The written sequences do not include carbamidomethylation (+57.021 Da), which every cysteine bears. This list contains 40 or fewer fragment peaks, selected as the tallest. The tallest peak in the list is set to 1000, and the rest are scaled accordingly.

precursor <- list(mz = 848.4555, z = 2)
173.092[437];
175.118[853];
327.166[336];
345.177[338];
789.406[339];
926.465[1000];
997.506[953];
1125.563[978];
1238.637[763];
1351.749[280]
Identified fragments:
175.118	y1
789.406	y7
926.465	y8
997.506	y9
1125.563	y10
1238.637	y11
1351.749	y12
173.092	b2
345.177	b4
327.166	b4-18
Rank 1: TAATLLQAHSDLEGIR
Assignment confidence: very strong
Runners-up: none found
Monoisotopic mass: 1694.8951 Da; Mass error: +0.8 ppm; Matched intensity: 100%; Observed mass: 1694.896 Da; Order not fixed by the main ion series: T1-A2, A3-T4, S10-I15

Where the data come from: Species: Microbacterium sp. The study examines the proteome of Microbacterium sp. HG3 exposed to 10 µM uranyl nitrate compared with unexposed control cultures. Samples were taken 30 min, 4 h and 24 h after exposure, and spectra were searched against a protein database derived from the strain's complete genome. The sample was digested using trypsin. Mass spectrometer: Q Exactive HF.